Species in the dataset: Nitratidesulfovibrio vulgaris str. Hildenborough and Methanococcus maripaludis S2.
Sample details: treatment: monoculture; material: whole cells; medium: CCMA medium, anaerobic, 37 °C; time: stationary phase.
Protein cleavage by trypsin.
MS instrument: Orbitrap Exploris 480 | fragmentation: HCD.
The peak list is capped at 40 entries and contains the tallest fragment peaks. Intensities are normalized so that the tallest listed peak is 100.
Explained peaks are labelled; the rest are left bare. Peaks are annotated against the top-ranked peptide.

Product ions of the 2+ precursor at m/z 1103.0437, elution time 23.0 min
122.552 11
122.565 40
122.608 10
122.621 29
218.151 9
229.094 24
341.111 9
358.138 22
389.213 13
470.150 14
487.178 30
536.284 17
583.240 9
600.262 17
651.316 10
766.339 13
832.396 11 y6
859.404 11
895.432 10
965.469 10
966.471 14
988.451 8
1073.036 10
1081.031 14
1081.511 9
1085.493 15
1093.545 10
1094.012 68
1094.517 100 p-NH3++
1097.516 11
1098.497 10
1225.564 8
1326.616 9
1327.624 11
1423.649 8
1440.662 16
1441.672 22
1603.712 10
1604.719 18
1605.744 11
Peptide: KRDLETTASIEEHQFMNR - about even, 60%
Likely also present: NNEELYNTQMAKDDFGNAK (2+, m/z 1101.50): y2 218.151, b2 229.094, b3 358.138, y4 389.213, b4 487.178, y5 536.284, b5 600.262, y7 766.339, y9 965.469